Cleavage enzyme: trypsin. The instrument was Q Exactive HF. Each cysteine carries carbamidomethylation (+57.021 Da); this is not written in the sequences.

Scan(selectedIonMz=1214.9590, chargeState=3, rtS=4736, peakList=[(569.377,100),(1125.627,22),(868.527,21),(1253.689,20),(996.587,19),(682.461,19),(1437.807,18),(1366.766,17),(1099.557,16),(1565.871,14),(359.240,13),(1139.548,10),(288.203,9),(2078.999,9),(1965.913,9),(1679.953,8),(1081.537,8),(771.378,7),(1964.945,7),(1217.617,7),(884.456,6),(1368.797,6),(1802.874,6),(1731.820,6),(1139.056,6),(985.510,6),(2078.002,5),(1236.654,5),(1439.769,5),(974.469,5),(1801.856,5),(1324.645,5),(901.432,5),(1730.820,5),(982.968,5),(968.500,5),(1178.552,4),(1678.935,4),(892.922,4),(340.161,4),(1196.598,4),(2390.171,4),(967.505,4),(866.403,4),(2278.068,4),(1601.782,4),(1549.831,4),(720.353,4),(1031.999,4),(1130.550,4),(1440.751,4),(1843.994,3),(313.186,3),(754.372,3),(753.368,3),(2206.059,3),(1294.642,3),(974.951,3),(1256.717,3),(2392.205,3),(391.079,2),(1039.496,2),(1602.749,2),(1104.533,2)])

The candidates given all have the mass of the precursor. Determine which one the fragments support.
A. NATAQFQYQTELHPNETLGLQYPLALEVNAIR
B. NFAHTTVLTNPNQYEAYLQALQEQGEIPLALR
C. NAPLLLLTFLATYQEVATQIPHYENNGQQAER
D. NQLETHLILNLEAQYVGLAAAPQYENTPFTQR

Option B. The matched b and y ions number 2 for A, 28 for B, 1 for C and 0 for D.

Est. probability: 99%
Annotation:
ion	m/z
y2	288.203
internal-LQA	313.186
internal-HTT	340.161
y3	359.240
y5	569.377
y6	682.461
b7-18	753.368
b7	771.378
y8	868.527
b8	884.456
b16-17^2	892.922
b16^2	901.432
b9-18	967.505
b9-17	968.500
b17^2	982.968
b9	985.510
y9	996.587
b18^2	1039.496
b10-18	1081.537
b10	1099.557
y10	1125.627
b20-17^2	1130.550
b20^2	1139.056
b20^2 iso1	1139.548
b11	1196.598
y11-17	1236.654
y11	1253.689
y12	1366.766
y13	1437.807
y14	1565.871
b14	1601.782
y15	1678.935
b15	1730.820
b15 iso1	1731.820
b16	1801.856
b16 iso1	1802.874
b17	1964.945
b18	2078.002
b18 iso1	2078.999
b19	2206.059
b21	2390.171